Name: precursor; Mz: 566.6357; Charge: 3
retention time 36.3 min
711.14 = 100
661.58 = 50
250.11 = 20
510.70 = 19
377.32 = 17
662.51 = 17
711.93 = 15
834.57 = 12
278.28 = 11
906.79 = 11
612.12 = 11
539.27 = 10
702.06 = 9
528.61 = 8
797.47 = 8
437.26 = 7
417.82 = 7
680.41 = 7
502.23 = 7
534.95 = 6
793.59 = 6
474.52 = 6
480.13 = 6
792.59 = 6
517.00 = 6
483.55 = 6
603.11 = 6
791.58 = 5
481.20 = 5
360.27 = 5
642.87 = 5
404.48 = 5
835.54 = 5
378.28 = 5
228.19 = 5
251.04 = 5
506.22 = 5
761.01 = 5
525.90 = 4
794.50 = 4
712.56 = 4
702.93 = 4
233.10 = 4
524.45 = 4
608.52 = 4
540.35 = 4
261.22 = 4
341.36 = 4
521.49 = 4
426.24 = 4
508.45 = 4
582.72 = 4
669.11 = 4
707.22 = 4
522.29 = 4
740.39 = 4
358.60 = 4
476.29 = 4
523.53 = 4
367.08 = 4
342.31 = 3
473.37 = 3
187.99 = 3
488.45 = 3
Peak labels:
  608.52 y5
  834.57 y7 +PE
  483.55 y8++ +M
  612.12 y10++ +EK
  661.58 y11++ +V
  711.14 y12++ +V
  792.59 y13++ +Y
  278.28 b2 +NY
  377.32 b3 +V
  476.29 b4 +V
  702.06 y12-H2O++
  250.11 a2
  378.28 b3 isotope
  835.54 y7 isotope
Interpretation: NYVVEKMPEKLGYK, probability 99%
Modified residues: none; Calculated monoisotopic mass: 1696.8858 Da; Precursor error: -0.3 ppm; Explained intensity: 47%; Bond coverage: 7 of 13; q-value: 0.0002; Protein match: Amine oxidase (IL4I1, A0A8D0TQD1); Residues the ladder does not order: E5-K6, P8-E9, K10-K14

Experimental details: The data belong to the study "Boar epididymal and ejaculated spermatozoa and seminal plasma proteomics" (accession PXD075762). Origin (species): Sus scrofa domesticus. Recorded for this sample: strain: Pietrain; material: epididymal spermatozoa; health: mature fertile; fraction: gel band 18; extract: SDS extraction, SDS-PAGE in-gel tryptic digest. The peptides come from proteins digested with trypsin. Acquired on LTQ Orbitrap Velos with CID. Fragment tolerance: 0.5 m/z.